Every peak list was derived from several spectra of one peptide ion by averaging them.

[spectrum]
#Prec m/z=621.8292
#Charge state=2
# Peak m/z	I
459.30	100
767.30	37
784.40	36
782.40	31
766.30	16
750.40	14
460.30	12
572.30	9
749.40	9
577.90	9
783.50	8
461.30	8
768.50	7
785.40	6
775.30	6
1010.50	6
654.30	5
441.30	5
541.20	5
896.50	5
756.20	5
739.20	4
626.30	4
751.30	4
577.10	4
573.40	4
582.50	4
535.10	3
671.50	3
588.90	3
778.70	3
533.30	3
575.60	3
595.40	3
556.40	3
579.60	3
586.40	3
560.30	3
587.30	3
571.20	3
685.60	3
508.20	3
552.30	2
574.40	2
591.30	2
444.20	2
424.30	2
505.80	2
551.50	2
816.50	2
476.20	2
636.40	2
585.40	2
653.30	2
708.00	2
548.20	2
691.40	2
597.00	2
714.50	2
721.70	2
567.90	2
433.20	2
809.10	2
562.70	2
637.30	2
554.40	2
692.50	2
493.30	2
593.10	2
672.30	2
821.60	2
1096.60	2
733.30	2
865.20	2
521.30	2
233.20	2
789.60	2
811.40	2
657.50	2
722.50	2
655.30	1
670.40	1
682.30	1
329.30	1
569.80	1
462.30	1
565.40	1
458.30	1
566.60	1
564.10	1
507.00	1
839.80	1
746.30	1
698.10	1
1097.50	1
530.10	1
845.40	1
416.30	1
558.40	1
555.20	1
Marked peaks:
* 441.30 = y4-H2O
* 444.20 = b4-NH3
* 459.30 = y4
* 460.30 = y4 isotope
* 505.80 = y9²⁺
* 541.20 = b5-NH3
* 556.40 = y10²⁺
* 572.30 = y5
* 573.40 = y5 isotope
* 653.30 = b6-H2O
* 654.30 = b6-NH3
* 655.30 = b6-NH3 isotope
* 766.30 = b7-H2O
* 767.30 = b7-NH3
* 782.40 = y7
* 783.50 = y7 isotope
* 784.40 = b7
* 785.40 = b7 isotope
* 896.50 = y8
* 1010.50 = y9
Call: MTNNPLIPQSK (very high, 99%)
PTMs: none
Molecular formula: C53H91N15O17S
Calculated monoisotopic mass: 1241.6438 Da
Intensity explained: 59%
Bonds covered: 6 of 10
Protein match: Methionine aminotransferase (ybdL, P77806)
Protein positions: 1-11
Taxon: Escherichia coli

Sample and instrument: Organism(s): Escherichia coli. Frag. method: CID. Expect fragment mass errors of up to 0.5 m/z.